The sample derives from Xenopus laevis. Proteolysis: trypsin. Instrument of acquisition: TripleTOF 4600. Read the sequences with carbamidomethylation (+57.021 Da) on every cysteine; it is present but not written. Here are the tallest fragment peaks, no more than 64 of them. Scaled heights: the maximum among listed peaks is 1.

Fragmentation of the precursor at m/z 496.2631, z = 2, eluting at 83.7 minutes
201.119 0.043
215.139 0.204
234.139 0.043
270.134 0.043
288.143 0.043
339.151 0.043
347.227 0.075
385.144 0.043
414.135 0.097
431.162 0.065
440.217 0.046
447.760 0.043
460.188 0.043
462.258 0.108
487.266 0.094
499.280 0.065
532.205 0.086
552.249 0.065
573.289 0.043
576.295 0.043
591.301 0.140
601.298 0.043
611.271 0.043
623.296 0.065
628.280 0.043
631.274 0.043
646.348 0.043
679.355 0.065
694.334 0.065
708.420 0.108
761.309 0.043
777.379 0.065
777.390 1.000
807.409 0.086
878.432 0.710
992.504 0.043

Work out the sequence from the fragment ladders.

The precursor at m/z 496.2631, charge 2+, has a neutral mass of 990.512 Da.

y series, C-terminal residue first, counted from water plus a proton (19.018):
y? 347.227: +328.209 = a stretch of undetermined residues
y? 462.258: +115.031 = D
y? 591.301: +129.043 = E
y? 777.379: +186.078 = W
y? 878.432: +101.053 = T
What remains between the final y ion and the whole peptide (MH+)? 113.09 = L/I

Sequence with mass gaps: LTWED[328.209 Da]. Leu and Ile weigh the same, so both are written L.

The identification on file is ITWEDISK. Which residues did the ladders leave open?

328.209 Da is ISK, whose residues add up to 328.211.
Calculated mass 990.502 Da; observed 990.512 Da.

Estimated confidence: 0.99
Peak identities: [(347.227, "y3"), (462.258, "y4"), (591.301, "y5"), (777.379, "y6"), (878.432, "y7"), (215.139, "b2"), (573.289, "y5-H2O"), (532.205, "internal-TWED")]